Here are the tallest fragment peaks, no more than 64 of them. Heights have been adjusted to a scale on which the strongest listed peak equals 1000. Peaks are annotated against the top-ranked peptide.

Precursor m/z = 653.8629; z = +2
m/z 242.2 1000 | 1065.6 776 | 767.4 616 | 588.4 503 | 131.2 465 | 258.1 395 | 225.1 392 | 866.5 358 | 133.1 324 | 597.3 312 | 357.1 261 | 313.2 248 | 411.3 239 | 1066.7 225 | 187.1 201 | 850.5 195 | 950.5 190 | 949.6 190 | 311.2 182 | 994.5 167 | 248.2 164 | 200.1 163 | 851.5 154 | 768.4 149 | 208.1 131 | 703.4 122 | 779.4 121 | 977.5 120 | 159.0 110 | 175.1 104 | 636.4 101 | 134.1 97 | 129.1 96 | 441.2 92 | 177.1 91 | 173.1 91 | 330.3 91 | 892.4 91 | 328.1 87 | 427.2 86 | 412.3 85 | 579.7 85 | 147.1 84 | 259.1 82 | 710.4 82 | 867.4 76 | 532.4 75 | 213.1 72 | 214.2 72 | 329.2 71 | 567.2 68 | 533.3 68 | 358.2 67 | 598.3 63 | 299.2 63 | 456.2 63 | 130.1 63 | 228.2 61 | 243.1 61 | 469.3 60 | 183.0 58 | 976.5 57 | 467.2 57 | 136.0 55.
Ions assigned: 147.1 [y1]; 248.2 [y2]; 411.3 [y3]; 597.3 [y4]; 710.4 [y5]; 767.4 [y6]; 866.5 [y7]; 994.5 [y8]; 1065.6 [y9]; 242.2 [b2]; 313.2 [b3]; 441.2 [b4]; 129.1 [y1-H2O]; 976.5 [y8-H2O]; 977.5 [y8-NH3]; 588.4 [y10-H2O^2+]; 225.1 [b2-NH3]; 136.0 [immonium Y]; 159.0 [immonium W]; 412.3 [y3 iso1]; 598.3 [y4 iso1]; 768.4 [y6 iso1]; 867.4 [y7 iso1]; 1066.7 [y9 iso1]
Ranking:
1. IQAQVGLWYTK: confident
Mods: none
Formula: C62H95N15O16
Theoretical neutral mass: 1305.7081 Da
Explained intensity: 54%
Protein: TonB-dependent receptor (NS258_10910, A0A147J7Z4)
Residues: 665-675
Precursor neutral mass: 1305.711 Da
Order not shown by the fragments: I1-Q2

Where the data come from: The study covers Rhizobium sp. Leaf68 and Sphingomonas sp. Leaf257. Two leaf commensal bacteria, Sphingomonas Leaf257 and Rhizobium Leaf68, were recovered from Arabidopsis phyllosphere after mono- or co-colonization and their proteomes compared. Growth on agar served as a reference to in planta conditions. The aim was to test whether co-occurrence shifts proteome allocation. Peptides were generated by digestion with trypsin. Spectra were recorded on Orbitrap Fusion using HCD fragmentation. MS2 resolution: low (0.5 m/z tolerance).